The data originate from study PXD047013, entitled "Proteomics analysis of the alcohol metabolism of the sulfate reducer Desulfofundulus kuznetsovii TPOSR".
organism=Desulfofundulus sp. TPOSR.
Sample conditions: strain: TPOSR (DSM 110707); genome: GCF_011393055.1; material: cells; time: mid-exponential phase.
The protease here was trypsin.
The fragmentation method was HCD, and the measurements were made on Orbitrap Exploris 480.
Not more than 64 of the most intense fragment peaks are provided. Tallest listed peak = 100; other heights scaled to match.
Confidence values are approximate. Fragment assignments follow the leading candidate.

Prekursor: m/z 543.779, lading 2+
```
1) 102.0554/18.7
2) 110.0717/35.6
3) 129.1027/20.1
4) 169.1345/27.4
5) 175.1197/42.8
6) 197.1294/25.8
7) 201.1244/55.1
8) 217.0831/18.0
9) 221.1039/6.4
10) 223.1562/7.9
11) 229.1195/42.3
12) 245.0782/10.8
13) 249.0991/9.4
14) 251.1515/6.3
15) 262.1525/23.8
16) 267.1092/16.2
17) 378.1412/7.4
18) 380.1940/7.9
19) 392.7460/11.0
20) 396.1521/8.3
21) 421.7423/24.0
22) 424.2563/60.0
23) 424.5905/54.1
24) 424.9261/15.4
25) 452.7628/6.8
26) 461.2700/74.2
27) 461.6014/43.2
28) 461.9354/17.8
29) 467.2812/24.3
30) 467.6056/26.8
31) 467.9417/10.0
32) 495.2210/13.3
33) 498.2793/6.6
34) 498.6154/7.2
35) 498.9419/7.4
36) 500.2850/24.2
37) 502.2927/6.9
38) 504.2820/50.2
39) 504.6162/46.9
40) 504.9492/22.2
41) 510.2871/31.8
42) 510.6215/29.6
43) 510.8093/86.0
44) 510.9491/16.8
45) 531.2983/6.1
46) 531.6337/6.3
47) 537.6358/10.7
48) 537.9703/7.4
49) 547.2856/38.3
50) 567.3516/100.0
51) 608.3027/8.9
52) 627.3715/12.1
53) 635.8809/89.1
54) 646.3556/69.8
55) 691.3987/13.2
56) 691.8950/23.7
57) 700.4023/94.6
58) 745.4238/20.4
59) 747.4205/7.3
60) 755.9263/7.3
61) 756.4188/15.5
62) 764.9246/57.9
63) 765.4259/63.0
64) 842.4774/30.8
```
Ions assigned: y1 +R at 175.1197 | y2 +S at 262.1525 | y5 +GLD at 547.2856 | y6 +V at 646.3556 | y7 +V at 745.4238 | y8 +P at 842.4774 | y8^2+ at 421.7423 | b2 +DE at 245.0782 | a2 at 217.0831 | immonium E at 102.0554
Likeliest peptide: DEPVVGLDSR [99%]
Modifications: none
Chemical formula: C45H75N13O18
Calculated mass: 1085.5353 Da
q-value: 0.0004
Termini: one end was not made by the enzyme
Order taken from the database: D1-E2, G6-D8